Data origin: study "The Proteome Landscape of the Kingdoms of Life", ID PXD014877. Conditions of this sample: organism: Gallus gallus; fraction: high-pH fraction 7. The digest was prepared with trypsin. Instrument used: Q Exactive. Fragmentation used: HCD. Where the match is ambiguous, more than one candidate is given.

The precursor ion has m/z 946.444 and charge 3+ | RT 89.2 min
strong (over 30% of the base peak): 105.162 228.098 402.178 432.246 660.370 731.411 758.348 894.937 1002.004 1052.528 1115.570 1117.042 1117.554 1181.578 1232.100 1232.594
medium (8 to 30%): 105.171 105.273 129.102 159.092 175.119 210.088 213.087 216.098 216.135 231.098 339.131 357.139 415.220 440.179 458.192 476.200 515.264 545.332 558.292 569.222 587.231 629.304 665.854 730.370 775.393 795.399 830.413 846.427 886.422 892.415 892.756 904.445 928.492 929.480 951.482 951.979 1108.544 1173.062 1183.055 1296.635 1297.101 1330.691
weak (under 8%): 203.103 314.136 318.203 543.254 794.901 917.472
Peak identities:
175.119	y1
660.370	y6
775.393	y7
846.427	y8
917.472	y9
1115.570	y11
558.292	y11 2+
1330.691	y13
665.854	y13 2+
730.370	y14 2+
794.901	y15 2+
830.413	y16 2+
894.937	y17 2+
951.482	y18 2+
1002.004	y19 2+
1052.528	y20 2+
1117.042	y21 2+
1181.578	y22 2+
1232.100	y23 2+
1296.635	y24 2+
476.200	b5
886.422	y17-NH3 2+
1108.544	y21-NH3 2+
1173.062	y22-NH3 2+
228.098	b3-H2O
357.139	b4-H2O
458.192	b5-H2O
587.231	b6-H2O
203.103	internal TT
213.087	internal TE-H2O
216.135	internal SK
231.098	internal TE
415.220	internal TIEA
795.399	y15 2+ M+1
951.979	y18 2+ M+1
1232.594	y23 2+ M+1
Putative IDs: {"GSTETEETTIEAEESKPTAADGVESIR": "confident"}
Chemical formula: C115H189N31O52 | Calculated mass: 2836.3098 Da | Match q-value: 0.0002 | Source protein: Microtubule actin crosslinking factor 1 (MACF1, A0A8V0Z4R2) | Position in protein: 2126-2152 | Taxon: Gallus gallus | Measured neutral mass: 2836.310 Da